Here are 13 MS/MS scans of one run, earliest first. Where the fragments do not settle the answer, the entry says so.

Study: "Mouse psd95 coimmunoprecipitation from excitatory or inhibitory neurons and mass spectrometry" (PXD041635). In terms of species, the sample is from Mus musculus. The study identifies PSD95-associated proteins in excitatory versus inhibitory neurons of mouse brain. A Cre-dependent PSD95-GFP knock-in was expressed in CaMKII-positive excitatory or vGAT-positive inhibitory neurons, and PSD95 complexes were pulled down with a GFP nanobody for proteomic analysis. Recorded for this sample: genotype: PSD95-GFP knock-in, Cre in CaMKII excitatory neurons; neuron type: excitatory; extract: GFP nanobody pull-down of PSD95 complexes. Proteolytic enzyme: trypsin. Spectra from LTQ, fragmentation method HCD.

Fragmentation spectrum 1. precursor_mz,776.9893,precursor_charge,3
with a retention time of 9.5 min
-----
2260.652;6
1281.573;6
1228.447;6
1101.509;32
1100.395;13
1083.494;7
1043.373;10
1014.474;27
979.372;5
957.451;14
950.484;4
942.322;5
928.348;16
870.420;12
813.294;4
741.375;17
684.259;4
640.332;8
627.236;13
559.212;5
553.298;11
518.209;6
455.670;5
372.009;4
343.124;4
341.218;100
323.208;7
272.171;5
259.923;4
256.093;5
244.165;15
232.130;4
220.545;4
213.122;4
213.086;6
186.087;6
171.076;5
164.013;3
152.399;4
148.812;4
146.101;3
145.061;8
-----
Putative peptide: TGSEHN[+0.9840]GPM[+15.9949]DGQSGSETSPDPPK (prob. 85%); else TGSEHN[+0.9840]GP[+15.9949]MDGQSGSETSPDPPK (prob. 5%)
Calculated mass: 2327.9448 Da
Mass error: +0.5 ppm
Organism: Mus musculus
Residues the ladder does not order: T1-N6, P8-M9, P19-D20, P22-K23
Labelled peaks, taking the likeliest candidate:
int GS	145.061
int GQ	186.087
int PD	213.086
y(2)	244.165
y(3)-H2O	323.208
y(3)	341.218
b(9)-H2O²⁺	455.670
y(5)	553.298
b(6)	627.236
y(6)	640.332
b(7)	684.259
y(7)	741.375
y(8)	870.420
b(9)	928.348
y(9)	957.451
b(10)-CH4SO	979.372
y(10)	1014.474
b(10)	1043.373
y(11)-H2O	1083.494
b(11)	1100.395
y(11)	1101.509
b(12)	1228.447

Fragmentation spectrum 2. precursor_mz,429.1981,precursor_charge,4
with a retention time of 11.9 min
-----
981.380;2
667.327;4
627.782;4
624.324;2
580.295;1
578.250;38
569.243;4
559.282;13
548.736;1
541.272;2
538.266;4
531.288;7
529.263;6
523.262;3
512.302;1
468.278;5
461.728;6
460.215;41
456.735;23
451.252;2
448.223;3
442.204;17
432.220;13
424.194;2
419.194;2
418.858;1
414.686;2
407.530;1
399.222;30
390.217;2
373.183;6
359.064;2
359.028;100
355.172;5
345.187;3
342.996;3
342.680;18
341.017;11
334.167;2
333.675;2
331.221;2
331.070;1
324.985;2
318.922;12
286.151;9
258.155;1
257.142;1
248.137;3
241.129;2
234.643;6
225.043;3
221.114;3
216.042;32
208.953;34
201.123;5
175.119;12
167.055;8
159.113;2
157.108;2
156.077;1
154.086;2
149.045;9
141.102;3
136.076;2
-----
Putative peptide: RESSVY[+79.9663]DISEHRR (prob. 98%)
Calculated mass: 1712.7632 Da
Mass error: +0.1 ppm
Organism: Mus musculus
Residues the ladder does not order: R1-E2, S9-E10
Labelled peaks:
immonium Y	136.076
y(1)-H2O	157.108
y(1)	175.119
int IS	201.123
immonium Y(ph)	216.042
y(3)²⁺	234.643
a(2)	258.155
b(2)	286.151
int Y[+79.9663]D-CO	331.070
y(2)	331.221
y(5)-H2O²⁺	333.675
y(5)-NH3²⁺	334.167
y(5)²⁺	342.680
a(3)	345.187
b(3)-H2O	355.172
int Y[+79.9663]D	359.064
b(3)	373.183
y(6)-H2O²⁺	390.217
y(6)²⁺	399.222
y(9)³⁺	418.858
y(9)³⁺+i	419.194
a(4)	432.220
b(4)-H2O	442.204
y(7)-NH3²⁺	448.223
y(3)-NH3	451.252
y(7)²⁺	456.735
b(4)	460.215
y(3)	468.278
a(5)	531.288
b(5)-H2O	541.272
b(5)	559.282
y(8)-H2O²⁺	569.243
y(8)²⁺	578.250
y(4)-NH3	580.295
y(9)²⁺	627.782
y(5)-NH3	667.327

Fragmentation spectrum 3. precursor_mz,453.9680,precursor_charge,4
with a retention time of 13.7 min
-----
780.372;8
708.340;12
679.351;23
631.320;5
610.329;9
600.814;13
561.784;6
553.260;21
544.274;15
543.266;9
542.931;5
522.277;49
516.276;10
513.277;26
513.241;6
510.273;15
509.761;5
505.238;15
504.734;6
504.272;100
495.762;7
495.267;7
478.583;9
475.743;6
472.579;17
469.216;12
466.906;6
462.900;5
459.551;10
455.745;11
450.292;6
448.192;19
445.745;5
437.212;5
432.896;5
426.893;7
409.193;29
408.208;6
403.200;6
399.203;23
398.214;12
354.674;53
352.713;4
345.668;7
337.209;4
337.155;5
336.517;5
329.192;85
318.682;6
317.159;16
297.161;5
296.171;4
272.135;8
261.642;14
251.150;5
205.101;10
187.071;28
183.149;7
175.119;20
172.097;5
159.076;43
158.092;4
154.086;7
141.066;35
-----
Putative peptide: GELHRDPLGARDS[+79.9663]PGR (prob. 95%)
Calculated mass: 1811.8428 Da
Mass error: +0.0 ppm
Organism: Mus musculus
Residues the ladder does not order: G1-E2, G9-S13, P14-G15
Labelled peaks:
y(1)-NH3	158.092
a(2)	159.076
y(1)	175.119
b(2)	187.071
int LH	251.150
int RD	272.135
b(5)²⁺	297.161
y(3)	329.192
b(6)-H2O²⁺	345.668
b(6)²⁺	354.674
y(4)-H3PO4	398.214
y(8)-H3PO4²⁺	399.203
b(7)²⁺	403.200
int HRD	409.193
b(4)	437.212
y(8)²⁺	448.192
y(9)-H3PO4²⁺	455.745
y(12)³⁺	459.551
y(10)-H3PO4²⁺	504.272
y(9)²⁺	504.734
y(13)³⁺	505.238
y(5)-H3PO4	513.241
int LHRD	522.277
y(14)³⁺	542.931
y(14)³⁺+i	543.266
y(10)²⁺	553.260
y(11)-H3PO4²⁺	561.784
int PLGARD	610.329
b(6)	708.340

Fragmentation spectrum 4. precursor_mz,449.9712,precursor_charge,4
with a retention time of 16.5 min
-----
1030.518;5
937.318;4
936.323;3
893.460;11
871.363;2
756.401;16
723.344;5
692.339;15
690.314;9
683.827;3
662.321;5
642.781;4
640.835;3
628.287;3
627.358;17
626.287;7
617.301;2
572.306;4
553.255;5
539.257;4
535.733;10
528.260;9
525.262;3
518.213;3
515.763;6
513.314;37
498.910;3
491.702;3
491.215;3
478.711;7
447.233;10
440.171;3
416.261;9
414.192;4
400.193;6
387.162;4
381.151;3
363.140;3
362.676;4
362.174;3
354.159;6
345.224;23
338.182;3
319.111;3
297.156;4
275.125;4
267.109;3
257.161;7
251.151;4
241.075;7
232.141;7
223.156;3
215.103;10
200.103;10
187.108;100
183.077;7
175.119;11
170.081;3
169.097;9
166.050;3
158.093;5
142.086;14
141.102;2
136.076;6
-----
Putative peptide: DVAQCHLHHENPALGR (prob. 99%)
Calculated mass: 1795.8536 Da
Mass error: +1.1 ppm
Organism: Mus musculus
Residues the ladder does not order: D1-V2, A3-Q4
Labelled peaks:
int PA-CO	141.102
y(1)-NH3	158.093
int PA	169.097
y(1)	175.119
a(2)	187.108
int AQ	200.103
b(2)	215.103
int HL-CO	223.156
y(2)	232.141
int CH	241.075
int HL	251.151
y(5)²⁺	257.161
int HE	267.109
int HH	275.125
y(3)	345.224
int CHL	354.159
int HEN-H2O	363.140
int HEN	381.151
y(4)	416.261
int AQCH	440.171
y(8)²⁺	447.233
int CHLH	491.215
y(5)	513.314
y(9)²⁺	515.763
int HHEN	518.213
y(14)³⁺	528.260
y(10)²⁺	572.306
y(6)	627.358
y(11)²⁺	640.835
b(11)²⁺	642.781
y(12)-NH3²⁺	683.827
y(12)²⁺	692.339
y(7)	756.401
y(8)	893.460
y(9)	1030.518

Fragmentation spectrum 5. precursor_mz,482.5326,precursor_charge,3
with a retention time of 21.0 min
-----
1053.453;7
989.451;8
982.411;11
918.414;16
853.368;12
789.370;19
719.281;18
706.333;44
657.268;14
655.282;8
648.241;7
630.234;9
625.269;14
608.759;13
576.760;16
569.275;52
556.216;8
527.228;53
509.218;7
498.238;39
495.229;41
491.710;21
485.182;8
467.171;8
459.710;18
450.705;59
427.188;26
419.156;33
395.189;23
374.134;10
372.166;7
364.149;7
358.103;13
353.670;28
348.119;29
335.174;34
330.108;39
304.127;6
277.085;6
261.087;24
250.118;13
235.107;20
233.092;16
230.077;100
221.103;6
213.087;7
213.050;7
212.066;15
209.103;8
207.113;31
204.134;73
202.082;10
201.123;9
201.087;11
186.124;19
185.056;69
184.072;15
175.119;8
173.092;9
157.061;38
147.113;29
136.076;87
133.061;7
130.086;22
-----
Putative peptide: N[+0.9840]NYAEM[+15.9949]HAYMGK (prob. 55%); else NN[+0.9840]YAEM[+15.9949]HAYMGK (prob. 40%)
Organism: Mus musculus
Labelled peaks, taking the likeliest candidate:
y(1)-NH3	130.086
immonium Y	136.076
y(1)	147.113
int AE-CO	173.092
y(2)-H2O	186.124
int AE	201.087
a(2)	202.082
y(2)	204.134
int YA-CO	207.113
int HA	209.103
b(2)-H2O	212.066
b(2)-NH3	213.050
b(2)	230.077
int YA	235.107
int EM[+15.9949]	277.085
y(3)	335.174
y(6)²⁺	353.670
int YAE	364.149
int HAY	372.166
y(7)-CH4SO²⁺	395.189
y(7)²⁺	427.188
y(8)-CH4SO²⁺	459.710
int AEM[+15.9949]H	485.182
y(8)²⁺	491.710
y(9)-CH4SO²⁺	495.229
y(4)	498.238
y(9)²⁺	527.228
b(9)²⁺	556.216
y(5)	569.275
y(10)-CH4SO²⁺	576.760
y(10)²⁺	608.759
y(11)-NH3²⁺	657.268
y(6)	706.333
y(7)-CH4SO	789.370
y(7)	853.368
y(8)-CH4SO	918.414
y(8)	982.411
y(9)-CH4SO	989.451
y(9)	1053.453

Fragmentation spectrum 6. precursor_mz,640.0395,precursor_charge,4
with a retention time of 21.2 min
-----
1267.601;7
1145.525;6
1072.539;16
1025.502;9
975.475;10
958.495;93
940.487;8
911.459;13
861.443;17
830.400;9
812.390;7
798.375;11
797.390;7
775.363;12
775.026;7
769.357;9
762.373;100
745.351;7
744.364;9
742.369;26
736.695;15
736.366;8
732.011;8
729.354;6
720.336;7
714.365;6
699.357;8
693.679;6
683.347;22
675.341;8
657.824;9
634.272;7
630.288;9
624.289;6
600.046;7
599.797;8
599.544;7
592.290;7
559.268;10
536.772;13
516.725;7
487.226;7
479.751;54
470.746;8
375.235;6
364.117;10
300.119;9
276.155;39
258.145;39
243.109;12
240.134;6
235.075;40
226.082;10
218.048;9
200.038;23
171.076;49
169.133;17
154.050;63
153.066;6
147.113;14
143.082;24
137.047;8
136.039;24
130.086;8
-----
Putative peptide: SM[+15.9949]ESLRQDS[+79.9663]LNQNPVSQRDEK (prob. 80%); else SM[+15.9949]ES[+79.9663]LRQDSLNQNPVSQRDEK (prob. 15%)
Organism: Mus musculus
Labelled peaks, taking the likeliest candidate:
y(1)-NH3	130.086
y(1)	147.113
b(2)-CH4SO	171.076
b(2)	235.075
int NQ	243.109
y(2)-H2O	258.145
y(2)	276.155
b(3)-CH4SO	300.119
b(3)	364.117
y(8)-H2O²⁺	470.746
y(8)²⁺	479.751
int SQRD	487.226
b(9)-H3PO4²⁺	516.725
y(9)²⁺	536.772
y(10)-NH3²⁺	592.290
b(11)-H3PO4²⁺	630.288
y(11)²⁺	657.824
y(5)	675.341
int PVSQRD	683.347
y(12)²⁺	714.365
b(6)	720.336
y(18)³⁺	732.011
y(6)-H2O	744.364
y(6)-NH3	745.351
y(6)	762.373
y(19)³⁺	775.026
y(19)³⁺+i	775.363
y(7)	861.443
y(8)-H2O	940.487
y(8)	958.495
y(9)	1072.539
b(10)-H3PO4	1145.525

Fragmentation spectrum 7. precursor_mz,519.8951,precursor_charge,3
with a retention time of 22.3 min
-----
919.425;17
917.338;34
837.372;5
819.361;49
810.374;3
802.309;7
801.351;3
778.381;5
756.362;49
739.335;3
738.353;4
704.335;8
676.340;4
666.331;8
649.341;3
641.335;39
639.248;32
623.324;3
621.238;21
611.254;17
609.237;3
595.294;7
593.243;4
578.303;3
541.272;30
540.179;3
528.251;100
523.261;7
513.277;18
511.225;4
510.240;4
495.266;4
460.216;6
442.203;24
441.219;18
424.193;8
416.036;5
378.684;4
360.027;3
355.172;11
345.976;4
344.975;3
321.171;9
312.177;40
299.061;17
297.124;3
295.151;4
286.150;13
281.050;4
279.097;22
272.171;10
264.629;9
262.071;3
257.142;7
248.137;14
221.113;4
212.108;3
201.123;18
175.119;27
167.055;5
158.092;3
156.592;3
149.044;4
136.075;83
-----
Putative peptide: RES[+79.9663]SVYDISEHR (prob. 80%); else RESS[+79.9663]VYDISEHR (prob. 20%)
Organism: Mus musculus
Labelled peaks, taking the likeliest candidate:
immonium Y	136.075
y(2)²⁺	156.592
y(1)-NH3	158.092
y(1)	175.119
int IS	201.123
y(3)-H2O²⁺	212.108
y(3)²⁺	221.113
y(4)²⁺	264.629
int YD	279.097
b(2)	286.150
y(2)-NH3	295.151
y(2)	312.177
y(5)²⁺	321.171
b(3)-H3PO4	355.172
y(6)²⁺	378.684
y(3)-NH3	424.193
y(3)	441.219
b(4)-H3PO4	442.203
y(7)²⁺	460.216
y(4)-H2O	510.240
y(4)-NH3	511.225
y(4)	528.251
b(4)	540.179
b(5)-H3PO4	541.272
a(5)	611.254
b(5)-H2O	621.238
y(5)-H2O	623.324
b(5)	639.248
y(5)	641.335
b(6)-H3PO4	704.335
y(6)-H2O	738.353
y(6)-NH3	739.335
y(6)	756.362
b(6)	802.309
b(7)-H3PO4	819.361
b(7)	917.338
y(7)	919.425

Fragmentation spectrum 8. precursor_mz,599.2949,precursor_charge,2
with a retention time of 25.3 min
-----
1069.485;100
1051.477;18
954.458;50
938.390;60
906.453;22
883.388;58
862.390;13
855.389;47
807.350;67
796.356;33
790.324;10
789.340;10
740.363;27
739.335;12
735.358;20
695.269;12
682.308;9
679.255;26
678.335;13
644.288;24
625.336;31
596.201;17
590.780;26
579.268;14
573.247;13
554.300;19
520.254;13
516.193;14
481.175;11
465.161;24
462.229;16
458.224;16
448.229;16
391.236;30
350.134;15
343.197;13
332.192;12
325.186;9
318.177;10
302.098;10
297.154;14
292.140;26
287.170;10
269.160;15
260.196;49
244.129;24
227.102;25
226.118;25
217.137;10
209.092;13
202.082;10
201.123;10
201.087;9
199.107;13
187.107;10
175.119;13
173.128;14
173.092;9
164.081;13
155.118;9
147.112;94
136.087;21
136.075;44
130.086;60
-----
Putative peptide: KDVDN[+0.9840]AYMIK (prob. 99%)
Calculated mass: 1196.5747 Da
Mass error: +0.4 ppm
Organism: Homo sapiens
Residues the ladder does not order: none
Labelled peaks:
y(1)-NH3	130.086
immonium Y	136.075
y(1)	147.112
b(2)-H2O	226.118
b(2)-NH3	227.102
b(2)	244.129
y(2)	260.196
int DN[+0.9840]A	302.098
b(3)-H2O	325.186
b(3)	343.197
int N[+0.9840]AY	350.134
y(3)	391.236
b(4)	458.224
int DN[+0.9840]AY	465.161
int N[+0.9840]AYM	481.175
y(4)	554.300
b(5)	573.247
parent-NH3²⁺	590.780
y(5)	625.336
b(6)	644.288
y(6)	740.363
b(7)-H2O	789.340
b(7)-NH3	790.324
b(7)	807.350
y(7)	855.389
b(8)	938.390
y(8)	954.458
b(9)	1051.477
y(9)	1069.485

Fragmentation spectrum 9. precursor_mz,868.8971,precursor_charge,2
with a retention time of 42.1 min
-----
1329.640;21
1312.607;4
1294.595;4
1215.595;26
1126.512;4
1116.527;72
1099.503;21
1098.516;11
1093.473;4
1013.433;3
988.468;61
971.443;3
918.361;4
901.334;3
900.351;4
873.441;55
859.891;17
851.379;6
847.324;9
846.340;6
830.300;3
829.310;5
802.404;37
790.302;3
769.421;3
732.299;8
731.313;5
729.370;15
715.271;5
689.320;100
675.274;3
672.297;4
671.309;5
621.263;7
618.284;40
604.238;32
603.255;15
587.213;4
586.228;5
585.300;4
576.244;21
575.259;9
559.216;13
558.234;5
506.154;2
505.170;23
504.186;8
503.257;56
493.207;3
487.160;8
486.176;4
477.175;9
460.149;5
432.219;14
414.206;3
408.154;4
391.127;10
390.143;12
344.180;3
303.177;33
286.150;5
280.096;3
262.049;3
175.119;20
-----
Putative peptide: QC[+47.9847]KNVQDAIADAEQR (prob. 85%)
Calculated mass: 1735.7795 Da
Mass error: +0.1 ppm
Organism: Homo sapiens
Residues the ladder does not order: Q1-C2
Labelled peaks:
y(1)	175.119
b(2)-H2O	262.049
int C[+47.9847]K	280.096
y(2)-NH3	286.150
y(2)	303.177
b(3)-H2O	390.143
b(3)-NH3	391.127
b(3)	408.154
y(3)-H2O	414.206
y(3)	432.219
int C[+47.9847]KNV	493.207
y(4)	503.257
b(4)-H2O	504.186
b(4)-NH3	505.170
b(5)-H2O	603.255
b(5)-NH3	604.238
y(5)	618.284
b(5)	621.263
y(6)-H2O	671.309
y(6)-NH3	672.297
y(6)	689.320
y(13)²⁺	729.370
b(6)-H2O	731.313
b(6)-NH3	732.299
y(7)	802.404
b(7)-H2O	846.340
b(7)-NH3	847.324
parent-H2O²⁺	859.891
y(8)	873.441
b(8)-NH3	918.361
y(9)-NH3	971.443
y(9)	988.468
y(10)-H2O	1098.516
y(10)-NH3	1099.503
y(10)	1116.527
y(11)	1215.595
y(12)-NH3	1312.607
y(12)	1329.640

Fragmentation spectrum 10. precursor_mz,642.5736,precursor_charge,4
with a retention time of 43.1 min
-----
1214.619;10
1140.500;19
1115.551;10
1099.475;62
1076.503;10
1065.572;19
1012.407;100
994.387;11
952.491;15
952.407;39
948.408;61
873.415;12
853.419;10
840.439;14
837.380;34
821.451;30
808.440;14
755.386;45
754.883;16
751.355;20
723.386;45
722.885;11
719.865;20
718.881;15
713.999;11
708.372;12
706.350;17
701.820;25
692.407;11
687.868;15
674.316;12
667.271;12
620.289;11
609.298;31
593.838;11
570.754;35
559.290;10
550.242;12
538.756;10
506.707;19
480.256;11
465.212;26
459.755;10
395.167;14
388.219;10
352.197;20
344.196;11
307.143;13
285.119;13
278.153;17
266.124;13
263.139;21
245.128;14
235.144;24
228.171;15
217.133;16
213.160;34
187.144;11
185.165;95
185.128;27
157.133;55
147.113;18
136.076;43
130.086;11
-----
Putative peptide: IVTIHQEPFVYVKPTM[+15.9949]SDGTC[+57.0215]K selected as M+1 (prob. 95%)
Calculated mass: 2565.2607 Da
Organism: Mus musculus
Residues the ladder does not order: I1-V2, T3-I4, H5-Q6, P14-M16, S17-D18, G19-T20
Labelled peaks:
y(1)-NH3	130.086
immonium Y	136.076
y(1)	147.113
a(2)	185.165
b(2)	213.160
int PF-CO	217.133
int VK	228.171
int VY-CO	235.144
int PF	245.128
int VY	263.139
int HQ	266.124
y(2)	307.143
int PFV	344.196
int TIH	352.197
int HQE	395.167
b(8)²⁺	459.755
y(4)	465.212
int TIHQ	480.256
y(9)²⁺	506.707
y(10)-CH4SO²⁺	538.756
y(10)²⁺	570.754
y(11)²⁺	620.289
y(6)	667.271
b(6)	692.407
y(12)²⁺	701.820
y(18)³⁺	713.999
y(13)²⁺	751.355
b(7)	821.451
y(15)²⁺	873.415
y(9)-CH4SO	948.408
y(9)-H2O	994.387
y(9)	1012.407
b(9)	1065.572
y(10)-CH4SO	1076.503
y(10)	1140.500

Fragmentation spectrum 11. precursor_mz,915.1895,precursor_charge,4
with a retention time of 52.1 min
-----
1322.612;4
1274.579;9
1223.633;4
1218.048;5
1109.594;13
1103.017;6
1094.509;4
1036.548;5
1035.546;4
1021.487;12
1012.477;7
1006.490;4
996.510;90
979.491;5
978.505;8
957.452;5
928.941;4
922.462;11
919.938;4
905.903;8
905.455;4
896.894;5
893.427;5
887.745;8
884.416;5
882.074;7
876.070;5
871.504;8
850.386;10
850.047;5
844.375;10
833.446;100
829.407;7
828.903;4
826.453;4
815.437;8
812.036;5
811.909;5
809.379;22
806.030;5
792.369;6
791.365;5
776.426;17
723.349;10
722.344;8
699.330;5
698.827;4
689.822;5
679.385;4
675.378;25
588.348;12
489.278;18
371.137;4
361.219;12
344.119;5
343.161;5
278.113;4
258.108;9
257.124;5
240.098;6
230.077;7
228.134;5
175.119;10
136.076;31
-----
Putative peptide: EQMEKDIQEHKFIEAGQYNDNLYGTSVQSVR selected as M+1 (prob. 99%)
Calculated mass: 3655.7213 Da
Organism: Mus musculus
Residues the ladder does not order: E1-Q2, M3-K11, F12-I13, N19-D20, S29-V30
Labelled peaks:
immonium Y	136.076
y(1)	175.119
int NL	228.134
int ND	230.077
b(2)-H2O	240.098
int AGQ	257.124
b(2)	258.108
int YN	278.113
int DNL	343.161
int NDN	344.119
y(3)	361.219
b(3)-H2O	371.137
y(4)	489.278
y(5)	588.348
y(6)	675.378
b(11)-H2O²⁺	689.822
b(11)²⁺	698.827
b(11)²⁺+i	699.330
y(7)	776.426
b(20)³⁺	812.036
y(8)-H2O	815.437
b(13)²⁺	828.903
b(13)²⁺+i	829.407
y(8)	833.446
b(21)³⁺	850.047
b(21)³⁺+i	850.386
b(14)-H2O²⁺	884.416
b(22)³⁺	887.745
b(14)²⁺	893.427
b(15)-H2O²⁺	919.938
b(15)²⁺	928.941
b(16)²⁺	957.452
y(9)-H2O	978.505
y(9)-NH3	979.491
y(9)	996.510
b(17)-H2O²⁺	1012.477
b(17)²⁺	1021.487
b(18)-NH3²⁺	1094.509
b(18)²⁺	1103.017
y(10)	1109.594
y(11)	1223.633
b(21)²⁺	1274.579
b(22)-NH3²⁺	1322.612

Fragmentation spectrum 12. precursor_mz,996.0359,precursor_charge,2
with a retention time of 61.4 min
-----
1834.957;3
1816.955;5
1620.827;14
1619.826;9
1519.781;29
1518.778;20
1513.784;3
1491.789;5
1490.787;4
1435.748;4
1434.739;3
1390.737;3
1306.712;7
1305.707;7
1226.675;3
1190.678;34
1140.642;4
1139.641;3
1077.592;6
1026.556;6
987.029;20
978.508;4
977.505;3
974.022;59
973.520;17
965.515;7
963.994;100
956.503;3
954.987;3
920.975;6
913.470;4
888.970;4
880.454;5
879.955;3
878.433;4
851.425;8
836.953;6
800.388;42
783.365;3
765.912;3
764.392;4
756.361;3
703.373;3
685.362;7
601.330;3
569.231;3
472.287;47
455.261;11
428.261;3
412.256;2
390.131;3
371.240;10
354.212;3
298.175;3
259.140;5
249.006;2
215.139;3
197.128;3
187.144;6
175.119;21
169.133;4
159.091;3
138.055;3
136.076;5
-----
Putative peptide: TLRGQEDLILSYEPVTR selected as M+1 (prob. 99%)
Calculated mass: 1989.0531 Da
Organism: Mus musculus
Residues the ladder does not order: T1-L2, P14-T16
Labelled peaks:
immonium Y	136.076
y(1)	175.119
a(2)	187.144
b(2)-H2O	197.128
b(2)	215.139
y(2)-NH3	259.140
int PVT	298.175
b(3)-NH3	354.212
b(3)	371.240
b(4)	428.261
y(4)-NH3	455.261
y(4)	472.287
y(5)	601.330
b(6)	685.362
y(6)	764.392
b(7)-NH3	783.365
b(7)	800.388
y(7)	851.425
y(15)-NH3²⁺	879.955
y(15)-NH3²⁺+i	880.454
b(8)	913.470
b(9)	1026.556
y(9)	1077.592
b(10)	1139.641
b(10)+i	1140.642
y(10)	1190.678
b(11)	1226.675
y(11)	1305.707
y(11)+i	1306.712
y(12)	1434.739
y(12)+i	1435.748
a(13)	1490.787
a(13)+i	1491.789
b(13)	1518.778
b(13)+i	1519.781
y(14)	1619.826
y(14)+i	1620.827

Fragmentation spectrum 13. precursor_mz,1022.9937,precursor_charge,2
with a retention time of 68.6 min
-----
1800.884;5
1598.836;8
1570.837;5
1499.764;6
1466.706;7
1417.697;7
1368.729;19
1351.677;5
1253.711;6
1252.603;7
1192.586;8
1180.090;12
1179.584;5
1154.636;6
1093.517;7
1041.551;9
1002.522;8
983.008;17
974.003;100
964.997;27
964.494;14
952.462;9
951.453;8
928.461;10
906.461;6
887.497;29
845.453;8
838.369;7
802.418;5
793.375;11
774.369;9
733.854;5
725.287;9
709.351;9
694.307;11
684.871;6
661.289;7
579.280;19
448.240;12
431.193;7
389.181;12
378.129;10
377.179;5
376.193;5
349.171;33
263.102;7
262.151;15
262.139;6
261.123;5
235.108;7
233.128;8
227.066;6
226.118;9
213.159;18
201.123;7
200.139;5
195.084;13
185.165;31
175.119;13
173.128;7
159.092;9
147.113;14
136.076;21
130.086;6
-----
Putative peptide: AADFIQRGS[+79.9663]LIVDMVSDK (prob. 95%)
Calculated mass: 2043.9700 Da
Mass error: +1.4 ppm
Organism: Mus musculus
Residues the ladder does not order: A1-R7, G8-L10
Labelled peaks:
y(1)-NH3	130.086
y(1)	147.113
int IV-CO	185.165
int IV	213.159
int DF-CO	235.108
y(2)	262.139
int DF	263.102
y(3)	349.171
y(4)	448.240
y(5)	579.280
b(13)-H3PO4²⁺	684.871
y(6)	694.307
b(13)²⁺	733.854
y(7)	793.375
b(7)	802.418
y(15)-H3PO4²⁺	845.453
y(8)	906.461
b(9)-H3PO4	928.461
parent-H3PO4²⁺	974.003
y(9)-NH3	1002.522
b(10)-H3PO4	1041.551
b(11)-H3PO4	1154.636
b(11)	1252.603
b(12)	1351.677
b(13)-H3PO4	1368.729
b(13)	1466.706
b(14)-H3PO4	1499.764
b(15)-H3PO4	1598.836
b(17)-H3PO4	1800.884